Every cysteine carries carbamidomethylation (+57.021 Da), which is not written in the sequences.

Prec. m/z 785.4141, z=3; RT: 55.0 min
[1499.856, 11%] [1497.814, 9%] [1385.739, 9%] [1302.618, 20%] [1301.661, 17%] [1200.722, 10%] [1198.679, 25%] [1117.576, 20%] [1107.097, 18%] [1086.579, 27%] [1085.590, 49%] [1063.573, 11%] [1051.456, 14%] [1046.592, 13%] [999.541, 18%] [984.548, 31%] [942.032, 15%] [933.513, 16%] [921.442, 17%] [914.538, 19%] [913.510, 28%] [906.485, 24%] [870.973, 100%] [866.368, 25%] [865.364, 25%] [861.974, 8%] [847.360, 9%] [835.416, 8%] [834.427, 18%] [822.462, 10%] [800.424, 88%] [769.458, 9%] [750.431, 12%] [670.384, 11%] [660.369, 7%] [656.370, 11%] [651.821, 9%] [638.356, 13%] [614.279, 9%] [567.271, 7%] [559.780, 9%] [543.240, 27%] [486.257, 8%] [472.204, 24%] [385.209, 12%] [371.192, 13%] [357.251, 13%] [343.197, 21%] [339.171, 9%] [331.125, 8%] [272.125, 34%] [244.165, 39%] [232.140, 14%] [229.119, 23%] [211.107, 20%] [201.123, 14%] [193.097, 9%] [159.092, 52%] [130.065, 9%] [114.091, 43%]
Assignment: [+42.0106]-VSQDAAPGSPLDKLVSSTSDLPK (prob. 90%)
Modified residues: acetylation on the N-terminus; Formula: C101H168N26O38; Intensity explained: 43%; Bonds covered: 13 of 22; Source protein: Hydroxymethylglutaryl-CoA synthase, mitochondrial (HMGCS2, P54868)
Ion assignments:
244.165	y2
357.251	y3
660.369	y6
834.427	y8
1046.592	y10
1499.856	y14
750.431	y14²⁺
822.462	y16²⁺
870.973	y17²⁺
906.485	y18²⁺
942.032	y19²⁺
999.541	y20²⁺
1063.573	y21²⁺
1107.097	y22²⁺
229.119	b2
472.204	b4
543.240	b5
614.279	b6
1385.739	y13-NH3
861.974	y17-H2O²⁺
933.513	y19-NH3²⁺
211.107	b2-H2O
339.171	b3-H2O
114.091	a1
201.123	a2
331.125	internal SQD

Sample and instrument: Material from Homo sapiens was analysed. The protein sample was treated with trypsin for digestion. Fragmentation was done with HCD.